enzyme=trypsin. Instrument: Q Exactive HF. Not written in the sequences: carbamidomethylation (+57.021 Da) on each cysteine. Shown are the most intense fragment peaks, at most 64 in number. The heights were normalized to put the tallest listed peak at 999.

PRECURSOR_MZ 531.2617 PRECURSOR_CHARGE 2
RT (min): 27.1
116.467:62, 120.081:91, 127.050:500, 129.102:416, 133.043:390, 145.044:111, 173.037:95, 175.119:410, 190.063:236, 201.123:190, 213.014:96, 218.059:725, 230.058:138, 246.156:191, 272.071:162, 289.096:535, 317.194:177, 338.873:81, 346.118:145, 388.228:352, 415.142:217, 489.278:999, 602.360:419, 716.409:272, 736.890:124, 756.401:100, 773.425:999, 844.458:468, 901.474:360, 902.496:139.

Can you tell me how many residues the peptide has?
Number of residues: 11.

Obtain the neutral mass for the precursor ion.
Subtract 1.00728 from the m/z and multiply the result by 2: 1060.509 Da.

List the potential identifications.
CGAGNLTAAAR
Confidence in the match: 99%

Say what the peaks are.
m/z 175.119: y1
m/z 246.156: y2
m/z 317.194: y3
m/z 388.228: y4
m/z 489.278: y5
m/z 602.360: y6
m/z 716.409: y7
m/z 773.425: y8
m/z 844.458: y9
m/z 901.474: y10
m/z 218.059: b2
m/z 289.096: b3
m/z 346.118: b4
m/z 756.401: y8-NH3
m/z 133.043: a1
m/z 190.063: a2

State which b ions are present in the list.
b2, b3 and b4.